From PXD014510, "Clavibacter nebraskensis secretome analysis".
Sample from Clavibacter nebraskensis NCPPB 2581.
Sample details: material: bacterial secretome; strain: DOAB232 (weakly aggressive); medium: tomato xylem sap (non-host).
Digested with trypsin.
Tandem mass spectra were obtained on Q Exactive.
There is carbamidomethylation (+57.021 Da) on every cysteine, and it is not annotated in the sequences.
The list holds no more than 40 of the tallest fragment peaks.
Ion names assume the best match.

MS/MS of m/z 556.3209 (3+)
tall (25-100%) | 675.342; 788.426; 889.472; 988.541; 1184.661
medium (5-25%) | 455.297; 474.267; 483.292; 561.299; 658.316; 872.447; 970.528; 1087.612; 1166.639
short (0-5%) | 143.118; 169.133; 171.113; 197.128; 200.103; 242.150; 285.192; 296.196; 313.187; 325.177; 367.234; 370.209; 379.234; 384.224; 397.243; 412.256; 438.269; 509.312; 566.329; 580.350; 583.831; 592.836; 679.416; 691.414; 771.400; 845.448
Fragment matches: 474.267 y4, 561.299 y5 +S, 675.342 y6 +N, 788.426 y7 +I, 889.472 y8 +T, 988.541 y9 +V, 1087.612 y10 +V, 1184.661 y11 +P, 592.836 y11^2+, 171.113 b2 +AV, 242.150 b3 +A, 313.187 b4 +A, 370.209 b5 +G, 483.292 b6 +I, 580.350 b7 +P, 679.416 b8 +V, 658.316 y6-NH3, 771.400 y7-NH3, 872.447 y8-NH3, 970.528 y9-H2O, 583.831 y11-H2O^2+, 143.118 a2, 285.192 a4, 455.297 a6, 169.133 int. PV-CO, 197.128 int. PV, 200.103 int. AAG, 296.196 int. PVV, 367.234 int. GIPV, 397.243 int. PVVT
Interpretation: AVAAGIPVVTINSGIER
Probability: 0.99
PTMs: none; Molecular formula: C73H127N21O23; Theoretical neutral mass: 1665.9414 Da; Precursor mass error: -0.3 ppm; From protein: Sugar ABC transporter, substrate-binding protein (CMN_00748, A0AAI9EIB1); Protein positions: 118-134; Organism: Clavibacter nebraskensis; Observed mass: 1665.941 Da